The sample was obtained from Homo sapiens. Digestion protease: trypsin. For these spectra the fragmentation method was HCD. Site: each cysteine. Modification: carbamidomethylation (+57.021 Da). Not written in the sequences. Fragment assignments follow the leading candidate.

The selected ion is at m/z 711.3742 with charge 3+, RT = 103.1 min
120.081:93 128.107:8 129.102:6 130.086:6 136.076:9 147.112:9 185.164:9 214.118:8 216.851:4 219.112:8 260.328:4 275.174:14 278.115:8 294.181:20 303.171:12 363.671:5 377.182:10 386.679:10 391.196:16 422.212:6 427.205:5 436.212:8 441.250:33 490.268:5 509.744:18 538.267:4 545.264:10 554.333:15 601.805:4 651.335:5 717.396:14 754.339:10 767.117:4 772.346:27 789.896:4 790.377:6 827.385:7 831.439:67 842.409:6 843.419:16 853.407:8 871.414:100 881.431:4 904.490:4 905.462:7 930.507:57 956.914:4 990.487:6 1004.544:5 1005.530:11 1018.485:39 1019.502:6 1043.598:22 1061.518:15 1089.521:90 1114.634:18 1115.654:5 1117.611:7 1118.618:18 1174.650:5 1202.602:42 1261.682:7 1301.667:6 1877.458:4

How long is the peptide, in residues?
Its length is 17 residues.

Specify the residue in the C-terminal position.
K, lysine.

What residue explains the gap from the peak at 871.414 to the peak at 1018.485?
The residue mass of phenylalanine (F) is 147.068, which matches the gap of 147.071.

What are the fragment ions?
147.112,y1
294.181,y2
441.250,y3
554.333,y4
717.396,y5
831.439,y6
930.507,y7
1043.598,y8
1114.634,y9
772.346,b6
386.679,b6 2+
871.414,b7
436.212,b7 2+
1018.485,b8
509.744,b8 2+
1089.521,b9
545.264,b9 2+
1202.602,b10
601.805,b10 2+
1301.667,b11
651.335,b11 2+
789.896,b13 2+
129.102,y1-H2O
130.086,y1-NH3
754.339,b6-H2O
853.407,b7-H2O
427.205,b7-H2O 2+
843.419,a7
990.487,a8
1061.518,a9
214.118,internal VN
219.112,internal FA
278.115,internal NY
377.182,internal VNY
391.196,internal NYI
490.268,internal LVNY
538.267,internal NYIF
120.081,imm F
136.076,imm Y

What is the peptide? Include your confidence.
[Acetyl]-ELDRDTVFALVNYIFFK
ID confidence: 0.99

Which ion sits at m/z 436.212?
m/z 436.212 is labelled b7 2+, which refers to the first 7 residues (ELDRDTV), charge 2+.

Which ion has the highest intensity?
m/z 871.414 is due to b7, that is, the first 7 residues (ELDRDTV), charge 1+.